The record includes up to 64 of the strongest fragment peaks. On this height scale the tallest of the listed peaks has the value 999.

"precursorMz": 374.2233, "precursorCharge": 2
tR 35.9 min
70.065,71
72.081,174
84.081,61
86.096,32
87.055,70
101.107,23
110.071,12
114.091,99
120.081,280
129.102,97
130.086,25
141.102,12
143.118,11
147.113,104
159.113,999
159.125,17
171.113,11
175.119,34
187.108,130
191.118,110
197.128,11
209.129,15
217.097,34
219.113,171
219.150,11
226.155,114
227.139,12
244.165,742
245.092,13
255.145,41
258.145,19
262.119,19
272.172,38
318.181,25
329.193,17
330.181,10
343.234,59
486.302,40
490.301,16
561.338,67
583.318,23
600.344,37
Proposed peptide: SVAFVPK (confidence 0.99)
Modified residues: none
Calculated mass: 746.4327 Da
Error: -0.8 ppm
Matched intensity: 86%
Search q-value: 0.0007
Precursor neutral mass: 746.432 Da
Order not fixed by the main ion series: S1-V2
Annotated peaks: 70.065: P immonium | 72.081: V immonium | 84.081: K-NH3 immonium | 101.107: K immonium | 120.081: F immonium | 129.102: y(1)-H2O | 130.086: y(1)-NH3 | 143.118: internal-VA-CO | 147.113: y(1) | 159.113: a(2) | 171.113: internal-VA | 187.108: b(2) | 191.118: internal-AF-CO | 197.128: internal-VP | 219.113: internal-AF | 226.155: y(2)-H2O | 227.139: y(2)-NH3 | 244.165: y(2) | 258.145: b(3) | 318.181: internal-VAF | 343.234: y(3) | 490.301: y(4) | 561.338: y(5) | 583.318: b(6)-H2O

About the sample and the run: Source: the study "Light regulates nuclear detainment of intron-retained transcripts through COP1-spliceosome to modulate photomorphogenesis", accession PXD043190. The biological source of the sample is Arabidopsis thaliana. Recorded for this sample: genotype: DCS3 overexpression (HA tag); treatment: immunoprecipitation bait DCS3 (HA tag). enzyme=trypsin. Data were collected with HCD fragmentation on Orbitrap Fusion.